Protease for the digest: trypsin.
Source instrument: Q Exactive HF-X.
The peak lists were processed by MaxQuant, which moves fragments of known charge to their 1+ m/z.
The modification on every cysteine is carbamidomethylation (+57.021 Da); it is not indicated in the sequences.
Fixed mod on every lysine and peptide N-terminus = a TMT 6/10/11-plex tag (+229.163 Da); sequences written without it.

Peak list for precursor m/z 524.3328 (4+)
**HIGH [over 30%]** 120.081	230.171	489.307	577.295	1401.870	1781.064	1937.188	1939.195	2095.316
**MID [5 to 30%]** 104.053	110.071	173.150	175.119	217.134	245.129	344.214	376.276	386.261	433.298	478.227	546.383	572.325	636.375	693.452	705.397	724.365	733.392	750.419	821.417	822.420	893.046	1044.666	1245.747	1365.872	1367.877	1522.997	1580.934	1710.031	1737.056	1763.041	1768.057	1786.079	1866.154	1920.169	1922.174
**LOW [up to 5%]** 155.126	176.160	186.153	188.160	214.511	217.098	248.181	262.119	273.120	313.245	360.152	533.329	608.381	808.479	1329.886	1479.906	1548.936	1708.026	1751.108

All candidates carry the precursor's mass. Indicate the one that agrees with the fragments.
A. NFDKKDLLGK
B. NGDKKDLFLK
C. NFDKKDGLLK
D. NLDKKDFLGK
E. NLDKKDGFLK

Option D. Matches among the b and y ions: 6 for A, 3 for B, 3 for C, 11 for D and 8 for E.

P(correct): 99%
Identified fragments:
376.276 → y1
433.298 → y2
546.383 → y3
693.452 → y4
808.479 → y5
1522.997 → y7
1751.108 → y9
344.214 → b1
572.325 → b3
1401.870 → b6
1548.936 → b7
120.081 → F immonium
230.171 → tag ion